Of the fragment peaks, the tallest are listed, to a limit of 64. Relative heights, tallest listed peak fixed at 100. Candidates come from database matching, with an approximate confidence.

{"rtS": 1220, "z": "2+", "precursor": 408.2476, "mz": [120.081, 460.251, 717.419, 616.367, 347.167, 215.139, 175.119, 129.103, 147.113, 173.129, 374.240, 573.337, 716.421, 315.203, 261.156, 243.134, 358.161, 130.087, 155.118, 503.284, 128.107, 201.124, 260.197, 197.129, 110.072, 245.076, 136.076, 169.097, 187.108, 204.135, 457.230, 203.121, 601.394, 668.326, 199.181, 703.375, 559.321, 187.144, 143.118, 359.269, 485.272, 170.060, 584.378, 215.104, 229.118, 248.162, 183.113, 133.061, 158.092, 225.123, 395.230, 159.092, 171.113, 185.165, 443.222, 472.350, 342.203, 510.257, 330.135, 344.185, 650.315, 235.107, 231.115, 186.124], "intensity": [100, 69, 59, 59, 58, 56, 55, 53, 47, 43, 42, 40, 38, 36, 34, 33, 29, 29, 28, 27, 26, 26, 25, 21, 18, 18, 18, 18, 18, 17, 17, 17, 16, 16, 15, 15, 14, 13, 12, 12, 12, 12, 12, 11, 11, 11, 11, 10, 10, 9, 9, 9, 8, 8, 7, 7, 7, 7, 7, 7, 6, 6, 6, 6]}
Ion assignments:
147.113: y1
260.197: y2
359.269: y3
472.350: y4
601.394: y5
716.421: y6
215.104: b2
457.230: b4
129.103: y1-H2O
130.087: y1-NH3
187.108: a2
Best candidate: VDEIVLK
How sure: 90%
PTMs: none; Precursor mass error: +0.8 ppm; Intensity explained: 18%; From protein: 5-taurinomethyluridine-[tRNA] synthase subunit MTO1, mitochondrial (MTO1, Q9Y2Z2); Position in protein: 291-297; Taxon: Homo sapiens; Neutral mass: 814.481 Da; Order not shown by the fragments: none

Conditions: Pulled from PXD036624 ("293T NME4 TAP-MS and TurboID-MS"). Biological source: Homo sapiens. Recorded for this sample: strain: HEK293T; material: cells; treatment: bait: NME4. For digestion, trypsin was used. Mass spectrometer Q Exactive HF, fragmentation HCD.